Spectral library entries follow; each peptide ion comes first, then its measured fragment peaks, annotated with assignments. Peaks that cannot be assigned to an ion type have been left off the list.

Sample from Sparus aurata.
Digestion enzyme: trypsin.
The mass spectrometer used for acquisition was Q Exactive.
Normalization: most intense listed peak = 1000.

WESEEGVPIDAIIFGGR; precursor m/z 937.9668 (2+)
159.09: 113 immonium W
175.12: 25 y1
189.09: 16 int ES-CO
199.07: 17 int ES-H2O
217.08: 42 int ES
286.14: 18 int EGV
288.13: 37 a2
289.16: 30 y3
316.13: 79 b2
326.17: 20 int PID
328.11: 28 int ESE-H2O
346.12: 31 int ESE
397.21: 39 int PIDA
403.14: 27 int SEEG
436.23: 60 y4
510.29: 37 int PIDAI
549.31: 53 y5
623.37: 15 int PIDAII
662.40: 17 y6
718.27: 23 b6
733.43: 157 y7
789.34: 19 a7
799.33: 21 b7-H2O
817.33: 25 b7
848.46: 53 y8
961.54: 26 y9
1058.60: 1000 y10
1157.67: 36 y11
1214.69: 130 y12
1325.73: 17 y13-H2O
1343.73: 60 y13
1559.81: 85 y15
Confidence: 0.99

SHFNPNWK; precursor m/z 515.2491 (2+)
84.08: 413 immonium K-NH3
110.07: 292 immonium H
120.08: 67 immonium F
129.10: 351 y1-H2O
130.09: 305 y1-NH3
147.11: 272 y1
159.09: 412 immonium W
197.10: 246 a2
207.09: 111 b2-H2O
212.10: 313 int NP
225.10: 1000 b2
262.12: 111 int FN
316.16: 49 y2-NH3
333.19: 177 y2
372.16: 251 b3
398.18: 74 int PNW
447.23: 84 y3
471.73: 62 y7²⁺
486.21: 99 b4
527.26: 61 y4-NH3
544.28: 232 y4
658.33: 79 y5
697.31: 53 b6
805.40: 107 y6
Confidence: 0.99

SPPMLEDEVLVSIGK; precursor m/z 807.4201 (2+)
129.10: 455 y1-H2O
130.09: 289 y1-NH3
147.11: 237 y1
157.10: 1000 a2
185.09: 321 b2
204.13: 241 y2
282.14: 440 b3
404.25: 319 y4
413.18: 328 b4
763.91: 504 y14²⁺
844.51: 288 y8
1088.58: 220 y10
1429.76: 537 y13
Confidence: 0.90